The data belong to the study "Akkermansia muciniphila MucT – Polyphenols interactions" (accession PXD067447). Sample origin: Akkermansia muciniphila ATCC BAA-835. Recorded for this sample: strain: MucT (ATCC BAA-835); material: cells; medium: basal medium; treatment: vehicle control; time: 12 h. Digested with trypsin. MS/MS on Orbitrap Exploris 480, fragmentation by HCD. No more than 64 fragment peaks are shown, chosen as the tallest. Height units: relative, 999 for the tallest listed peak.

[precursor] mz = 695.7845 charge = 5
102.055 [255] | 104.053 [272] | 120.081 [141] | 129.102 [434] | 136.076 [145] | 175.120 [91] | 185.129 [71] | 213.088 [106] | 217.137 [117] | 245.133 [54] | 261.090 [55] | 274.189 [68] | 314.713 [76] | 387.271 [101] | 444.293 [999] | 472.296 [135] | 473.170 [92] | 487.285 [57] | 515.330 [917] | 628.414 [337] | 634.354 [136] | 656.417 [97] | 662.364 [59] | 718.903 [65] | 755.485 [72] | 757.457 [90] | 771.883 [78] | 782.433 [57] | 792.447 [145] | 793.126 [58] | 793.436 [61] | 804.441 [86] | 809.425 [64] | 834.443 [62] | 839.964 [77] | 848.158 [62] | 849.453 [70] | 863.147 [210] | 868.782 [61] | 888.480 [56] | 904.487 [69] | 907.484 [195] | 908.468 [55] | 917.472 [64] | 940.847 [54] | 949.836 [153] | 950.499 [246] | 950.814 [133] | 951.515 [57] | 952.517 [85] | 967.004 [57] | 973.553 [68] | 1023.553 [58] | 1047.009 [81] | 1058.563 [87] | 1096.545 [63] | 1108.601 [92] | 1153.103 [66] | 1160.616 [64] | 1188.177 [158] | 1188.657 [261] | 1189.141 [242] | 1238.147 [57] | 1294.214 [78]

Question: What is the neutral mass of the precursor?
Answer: M = (m/z − 1.00728) × 5 = 3473.886 Da.

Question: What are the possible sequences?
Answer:
  MIKVAIVGYGNIGKYAVDALRAAPDMELAGIVR 99%

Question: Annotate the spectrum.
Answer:
175.120 → y1
274.189 → y2
387.271 → y3
444.293 → y4
515.330 → y5
628.414 → y6
314.713 → y6(2+)
757.457 → y7
849.453 → y16(2+)
1108.601 → y21(2+)
907.484 → y26(3+)
245.133 → b2
472.296 → b4
656.417 → b6
755.485 → b7
839.964 → b16(2+)
1188.177 → b23(2+)
792.447 → b23(3+)
1294.214 → b25(2+)
863.147 → b25(3+)
949.836 → b27(3+)
217.137 → a2
185.129 → internal AI
213.088 → internal PD
261.090 → internal ME
473.170 → internal PDME
102.055 → Imm-E
104.053 → Imm-M
136.076 → Imm-Y

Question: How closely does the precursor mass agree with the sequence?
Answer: The deviation from the calculated m/z of 695.7851 is -0.9 ppm.

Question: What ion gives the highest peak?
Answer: m/z 444.293, ion y4, the last 4 residues (GIVR), charge 1+.